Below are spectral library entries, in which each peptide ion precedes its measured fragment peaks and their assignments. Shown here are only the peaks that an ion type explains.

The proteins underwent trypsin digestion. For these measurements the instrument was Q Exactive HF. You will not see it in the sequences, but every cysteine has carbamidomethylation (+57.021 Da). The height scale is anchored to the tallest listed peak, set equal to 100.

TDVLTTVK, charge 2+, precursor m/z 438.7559
• 72.081, 56 (imm(V))
• 74.061, 42 (a1)
• 84.081, 11 (imm(K-17))
• 86.097, 100 (imm(L/I))
• 129.103, 20 (y1-18)
• 130.087, 8 (y1-17)
• 147.113, 18 (y1)
• 189.087, 24 (a2)
• 217.082, 33 (b2)
• 246.181, 8 (y2)
• 316.150, 5 (b3)
• 347.229, 7 (y3)
• 448.276, 14 (y4)
• 561.361, 18 (y5)
• 660.429, 14 (y6)
• 775.453, 7 (y7)
How sure: 99%